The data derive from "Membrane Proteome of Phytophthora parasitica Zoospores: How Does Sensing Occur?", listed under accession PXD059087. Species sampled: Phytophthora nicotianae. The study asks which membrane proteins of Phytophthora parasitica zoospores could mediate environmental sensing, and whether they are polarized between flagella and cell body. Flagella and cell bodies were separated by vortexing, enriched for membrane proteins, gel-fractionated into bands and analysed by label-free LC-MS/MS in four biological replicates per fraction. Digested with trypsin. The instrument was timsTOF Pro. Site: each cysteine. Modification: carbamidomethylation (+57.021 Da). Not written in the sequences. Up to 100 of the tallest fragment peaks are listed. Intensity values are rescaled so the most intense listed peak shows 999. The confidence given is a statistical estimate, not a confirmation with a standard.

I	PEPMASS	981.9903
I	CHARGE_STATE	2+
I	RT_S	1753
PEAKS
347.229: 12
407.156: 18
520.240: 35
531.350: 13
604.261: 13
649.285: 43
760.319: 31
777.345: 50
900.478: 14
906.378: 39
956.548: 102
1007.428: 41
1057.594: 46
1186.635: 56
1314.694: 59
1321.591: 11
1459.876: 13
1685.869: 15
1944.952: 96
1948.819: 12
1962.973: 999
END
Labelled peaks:
y3	347.229
b3	407.156
b4	520.240
y5	531.350
b5	649.285
b7-17	760.319
b7	777.345
b8	906.378
y9	956.548
b9	1007.428
y10	1057.594
y11	1186.635
y13	1314.694
y16	1685.869
precursor	1962.973
Plausible peptides:
#1 YNELEGAETPEAQAILSK [confident]
Monoisotopic mass: 1961.9582 Da
Bond coverage: 9 of 17
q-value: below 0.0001
Observed mass: 1961.966 Da